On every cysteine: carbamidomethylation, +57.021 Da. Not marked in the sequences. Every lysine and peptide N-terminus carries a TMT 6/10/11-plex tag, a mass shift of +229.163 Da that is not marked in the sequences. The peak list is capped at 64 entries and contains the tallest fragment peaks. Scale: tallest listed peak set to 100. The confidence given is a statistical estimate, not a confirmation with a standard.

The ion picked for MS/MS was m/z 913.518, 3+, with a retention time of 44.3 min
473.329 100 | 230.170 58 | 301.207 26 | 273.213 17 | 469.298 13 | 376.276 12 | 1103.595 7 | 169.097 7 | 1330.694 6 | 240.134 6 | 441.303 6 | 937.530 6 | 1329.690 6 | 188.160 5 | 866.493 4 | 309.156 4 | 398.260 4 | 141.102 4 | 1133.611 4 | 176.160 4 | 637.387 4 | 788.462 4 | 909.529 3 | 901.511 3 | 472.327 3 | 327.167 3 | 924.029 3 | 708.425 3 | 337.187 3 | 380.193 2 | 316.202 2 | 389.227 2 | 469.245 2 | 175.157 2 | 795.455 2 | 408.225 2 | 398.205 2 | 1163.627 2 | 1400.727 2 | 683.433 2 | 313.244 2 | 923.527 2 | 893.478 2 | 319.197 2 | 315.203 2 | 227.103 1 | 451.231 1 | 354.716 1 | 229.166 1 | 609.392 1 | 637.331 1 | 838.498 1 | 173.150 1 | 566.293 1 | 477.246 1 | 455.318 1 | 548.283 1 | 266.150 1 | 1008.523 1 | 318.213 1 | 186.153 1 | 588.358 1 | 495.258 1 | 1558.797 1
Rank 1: APAPAASAAPEPLKDSAFDPK [99%]
Share of listed intensity explained: 82%
Bonds covered: 14 of 20
Source protein: Myosin light chain 4 (Myl4, P09541)
Location: 18-38
Species: Mus musculus
Residues the ladder does not order: P4-A5, P10-E11, P12-K14, S16-F18
Explained peaks: 141.102 = internal PA-CO; 169.097 = internal PA; 227.103 = internal PE; 230.170 = cleaved tag; 240.134 = internal APA; 266.150 = internal PAP; 273.213 = a1; 301.207 = b1; 327.167 = internal PAAS; 337.187 = internal PAPA; 376.276 = y1; 398.205 = internal PAASA; 398.260 = b2; 408.225 = internal PAPAA; 441.303 = a3; 455.318 = y2-H2O; 469.298 = b3; 473.329 = y2; 495.258 = internal PAPAAS; 588.358 = y3; 609.392 = a5; 637.387 = b5; 683.433 = internal PLKD; 708.425 = b6; 788.462 = y10²⁺; 795.455 = b7; 838.498 = a8; 866.493 = b8; 901.511 = y12²⁺; 909.529 = internal PEPLKD; 923.527 = b15²⁺; 924.029 = b15²⁺ M+1; 937.530 = b9; 1008.523 = y7; 1133.611 = b19²⁺; 1163.627 = b11

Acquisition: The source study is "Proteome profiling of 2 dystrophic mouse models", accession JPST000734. Derived from Mus musculus. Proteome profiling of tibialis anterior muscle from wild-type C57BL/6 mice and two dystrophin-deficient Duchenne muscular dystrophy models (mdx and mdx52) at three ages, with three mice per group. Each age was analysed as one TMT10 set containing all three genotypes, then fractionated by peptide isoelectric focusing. Sample conditions: strain: C57BL/6 background; material: tibialis anterior muscle; health: mixed: healthy and Duchenne muscular dystrophy models; time: 16 weeks of age; multiplexed genotypes: wild type, mdx, mdx52 (3 mice each); fraction: IEF fraction 59. Protein digestion was performed with trypsin. Tandem mass spectra were obtained on Q Exactive by means of HCD fragmentation.